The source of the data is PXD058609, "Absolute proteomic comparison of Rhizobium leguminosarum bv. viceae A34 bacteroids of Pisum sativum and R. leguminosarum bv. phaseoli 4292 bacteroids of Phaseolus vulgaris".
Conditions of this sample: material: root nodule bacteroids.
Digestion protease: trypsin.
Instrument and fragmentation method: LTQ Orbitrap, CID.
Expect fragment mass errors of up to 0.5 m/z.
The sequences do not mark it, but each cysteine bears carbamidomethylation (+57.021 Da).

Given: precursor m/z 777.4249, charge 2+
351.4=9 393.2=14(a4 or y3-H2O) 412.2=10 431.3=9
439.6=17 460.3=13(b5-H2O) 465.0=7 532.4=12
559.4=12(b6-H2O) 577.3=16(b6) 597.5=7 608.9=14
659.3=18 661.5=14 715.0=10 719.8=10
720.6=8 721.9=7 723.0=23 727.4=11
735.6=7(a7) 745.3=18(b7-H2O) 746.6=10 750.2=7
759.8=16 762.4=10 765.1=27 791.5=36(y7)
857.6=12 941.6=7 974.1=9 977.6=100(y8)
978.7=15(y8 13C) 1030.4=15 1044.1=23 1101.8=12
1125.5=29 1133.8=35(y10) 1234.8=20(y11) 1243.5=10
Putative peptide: VGYTGVWPIGLYTK
Probability: 90%
Competing matches: -
Calculated mass: 1552.8290 Da | Precursor error: +4.0 ppm | Matched intensity: 43% | Bond coverage: 4 of 13 | Neutral mass: 1552.835 Da | Order not shown by the fragments: V1-Y3, G5-V6, P8-K14